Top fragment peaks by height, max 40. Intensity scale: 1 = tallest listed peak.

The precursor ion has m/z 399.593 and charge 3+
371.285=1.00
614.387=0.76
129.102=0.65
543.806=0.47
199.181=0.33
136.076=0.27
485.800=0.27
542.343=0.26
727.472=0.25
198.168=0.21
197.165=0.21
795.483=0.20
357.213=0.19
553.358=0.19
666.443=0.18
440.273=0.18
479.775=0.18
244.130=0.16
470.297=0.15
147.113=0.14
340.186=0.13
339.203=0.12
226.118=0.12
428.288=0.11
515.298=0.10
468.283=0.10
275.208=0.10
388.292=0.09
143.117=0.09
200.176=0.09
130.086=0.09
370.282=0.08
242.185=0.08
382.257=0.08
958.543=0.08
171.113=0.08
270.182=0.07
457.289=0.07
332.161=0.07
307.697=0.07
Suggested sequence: LLDKLPEIKK
ID confidence: 0.99
Runners-up: none close
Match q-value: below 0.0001
From protein: Thioredoxin domain-containing protein (Amuc_1484, B2UL33)
Position in protein: 299-308
Organism: Akkermansia muciniphila
Observed mass: 1195.757 Da
Interpreted peaks: {"129.102": "y1-H2O", "130.086": "y1-NH3", "147.113": "y1", "199.181": "a2", "275.208": "y2", "307.697": "y5^2", "340.186": "int(LPE)", "357.213": "int(LDK)", "370.282": "y3-H2O", "388.292": "y3", "428.288": "y7^2", "468.283": "int(KLPE)", "470.297": "b4", "485.800": "y8^2", "542.343": "y9^2", "614.387": "y5", "727.472": "y6"}
Looks chimeric with: LGAYELLHRK [z=3] - b2 171.113, y3 440.273, y4 553.358, y5 666.443, y6 795.483, y7 958.543

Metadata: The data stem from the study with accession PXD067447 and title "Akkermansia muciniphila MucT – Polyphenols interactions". The sample is from Akkermansia muciniphila ATCC BAA-835. Recorded for this sample: strain: MucT (ATCC BAA-835); material: cells; medium: basal medium; treatment: vehicle control; time: 21 h. Enzyme used for proteolysis: trypsin. Fragment spectra were generated by HCD and measured on Orbitrap Exploris 480.